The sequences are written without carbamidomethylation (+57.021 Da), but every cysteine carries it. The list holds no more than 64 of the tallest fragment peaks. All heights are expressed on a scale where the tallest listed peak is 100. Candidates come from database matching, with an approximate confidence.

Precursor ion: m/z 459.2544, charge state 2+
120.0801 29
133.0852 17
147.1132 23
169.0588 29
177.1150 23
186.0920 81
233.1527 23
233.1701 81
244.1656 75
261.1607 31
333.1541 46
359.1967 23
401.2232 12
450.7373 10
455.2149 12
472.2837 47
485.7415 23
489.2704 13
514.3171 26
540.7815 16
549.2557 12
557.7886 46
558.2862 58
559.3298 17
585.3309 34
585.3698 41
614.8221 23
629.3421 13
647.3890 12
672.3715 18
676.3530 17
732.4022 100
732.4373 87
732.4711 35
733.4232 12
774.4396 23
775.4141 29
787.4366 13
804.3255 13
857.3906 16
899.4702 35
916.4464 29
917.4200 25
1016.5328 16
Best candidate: GQFLIDPK (99%)
Calculated monoisotopic mass: 916.5018 Da
Precursor error: -8.2 ppm
Cleavages seen: 6 of 7
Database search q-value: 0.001
Protein match: Antioxidant, AhpC/TSA family (X801_08090, A0A1S8WNV4)
Protein positions: 142-149
Taxon: Opisthorchis viverrini
Measured neutral mass: 916.494 Da
Peaks accounted for: [(147.1132, "y1"), (244.1656, "y2"), (359.1967, "y3"), (472.2837, "y4"), (585.3698, "y5"), (732.4373, "y6"), (186.0920, "b2"), (333.1541, "b3"), (559.3298, "b5"), (169.0588, "b2-NH3"), (450.7373, "precursor-NH3 2+"), (489.2704, "int FLID"), (120.0801, "imm. F")]

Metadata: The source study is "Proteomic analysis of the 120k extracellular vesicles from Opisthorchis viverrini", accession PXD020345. Sample organism: Opisthorchis viverrini. Experimental condition: material: 120k extracellular vesicles from adult worm excretory/secretory products; medium: RPMI 1640 with 1% glucose; extract: intravesicular cargo proteins (sonication release); fraction: gel slice 4. Protein digestion was performed with trypsin. The mass spectrometer was TripleTOF 6600.